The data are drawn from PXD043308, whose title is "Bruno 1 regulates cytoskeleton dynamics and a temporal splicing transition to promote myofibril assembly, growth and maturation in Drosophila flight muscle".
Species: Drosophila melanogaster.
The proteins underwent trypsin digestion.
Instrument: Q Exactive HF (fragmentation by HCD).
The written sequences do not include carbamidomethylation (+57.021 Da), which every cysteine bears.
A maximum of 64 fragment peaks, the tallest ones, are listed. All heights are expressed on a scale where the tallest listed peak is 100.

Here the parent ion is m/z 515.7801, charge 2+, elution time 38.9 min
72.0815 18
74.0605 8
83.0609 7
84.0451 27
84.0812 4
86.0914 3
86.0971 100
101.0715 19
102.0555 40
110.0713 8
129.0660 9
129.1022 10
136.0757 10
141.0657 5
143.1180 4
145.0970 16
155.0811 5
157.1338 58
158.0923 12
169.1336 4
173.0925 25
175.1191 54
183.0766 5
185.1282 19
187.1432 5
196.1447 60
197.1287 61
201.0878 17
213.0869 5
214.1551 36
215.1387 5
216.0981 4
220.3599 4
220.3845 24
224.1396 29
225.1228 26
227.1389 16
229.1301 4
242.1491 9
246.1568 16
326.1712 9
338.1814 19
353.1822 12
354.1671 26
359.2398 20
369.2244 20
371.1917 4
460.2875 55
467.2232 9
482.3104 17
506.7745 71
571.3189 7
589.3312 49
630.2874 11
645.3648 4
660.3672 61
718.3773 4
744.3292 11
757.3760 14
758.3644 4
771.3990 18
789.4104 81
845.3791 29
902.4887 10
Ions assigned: 74.0605 is imm T; 84.0451 is imm E-H2O; 86.0971 is imm L/I; 101.0715 is a1; 102.0555 is imm E; 157.1338 is int(LA-CO); 158.0923 is y1-NH3; 173.0925 is int(EA-CO); 175.1191 is y1; 183.0766 is int(EA-H2O); 185.1282 is int(LA); 187.1432 is int(TL-CO); 197.1287 is int(TL-H2O); 201.0878 is int(EA); 214.1551 is a2; 215.1387 is int(TL); 224.1396 is b2-H2O; 225.1228 is b2-NH3; 229.1301 is y2-NH3; 242.1491 is b2; 246.1568 is y2; 353.1822 is b3-H2O; 354.1671 is b3-NH3; 359.2398 is y3; 371.1917 is b3; 460.2875 is y4; 506.7745 is prec-H2O^2; 571.3189 is y5-H2O; 589.3312 is y5; 660.3672 is y6; 771.3990 is y7-H2O; 789.4104 is y7; 902.4887 is y8
Peptide call: QLEAETLAR
Posterior probability: 0.99
Elemental formula: C43H75N13O16
Calculated monoisotopic mass: 1029.5455 Da
Share of listed intensity explained: 73%
Backbone bonds with an ion: 8 of 8
Observed mass: 1029.546 Da